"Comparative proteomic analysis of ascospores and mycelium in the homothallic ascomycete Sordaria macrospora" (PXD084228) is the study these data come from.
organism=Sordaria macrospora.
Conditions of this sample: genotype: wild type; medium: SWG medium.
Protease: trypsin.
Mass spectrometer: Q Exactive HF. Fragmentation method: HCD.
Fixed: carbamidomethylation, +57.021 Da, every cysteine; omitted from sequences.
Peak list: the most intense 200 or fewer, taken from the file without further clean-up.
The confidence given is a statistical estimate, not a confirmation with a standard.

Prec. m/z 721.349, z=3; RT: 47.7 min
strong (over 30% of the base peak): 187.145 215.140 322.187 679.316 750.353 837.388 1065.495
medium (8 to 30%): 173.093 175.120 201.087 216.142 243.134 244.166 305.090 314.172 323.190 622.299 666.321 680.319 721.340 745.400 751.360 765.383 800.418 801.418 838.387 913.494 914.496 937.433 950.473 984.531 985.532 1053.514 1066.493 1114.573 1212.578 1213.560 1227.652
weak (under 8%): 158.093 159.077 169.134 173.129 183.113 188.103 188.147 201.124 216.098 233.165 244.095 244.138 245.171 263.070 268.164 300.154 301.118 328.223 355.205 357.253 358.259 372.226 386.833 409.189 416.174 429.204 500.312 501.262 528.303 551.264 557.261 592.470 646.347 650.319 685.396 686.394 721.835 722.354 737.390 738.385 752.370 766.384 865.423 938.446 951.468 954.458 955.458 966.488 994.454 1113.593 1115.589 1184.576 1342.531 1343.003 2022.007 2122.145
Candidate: AENTLHVGDQFLSAGANDFR
Posterior probability: 99%
Intensity explained: 67% | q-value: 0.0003 | Observed mass: 2161.025 Da
Peak assignments: 175.12 is y1, 322.19 is y2, 551.26 is y4, 622.30 is y5, 679.32 is y6, 750.35 is y7, 837.39 is y8, 950.47 is y9, 201.09 is b2, 416.17 is b4, 666.32 is b6, 765.38 is b7, 937.43 is b9, 1065.50 is b10, 1212.58 is b11, 994.45 is b19 2+, 158.09 is y1-NH3, 865.42 is y16-NH3 2+, 173.09 is a2, 737.39 is a7, 1184.58 is a11, 159.08 is internal-SA, 173.13 is internal-LS-CO, 183.11 is internal-LS-H2O, 187.15 is internal-TL-CO, 188.10 is internal-NT-CO, 201.12 is internal-LS, 215.14 is internal-TL, 216.10 is internal-NT, 244.10 is internal-EN, 188.15 is internal-TL-CO isotope, 216.14 is internal-TL isotope, 323.19 is y2 isotope, 680.32 is y6 isotope, 751.36 is y7 isotope, 752.37 is y7 2nd isotope, 766.38 is b7 isotope, 838.39 is y8 isotope, 1066.49 is b10 isotope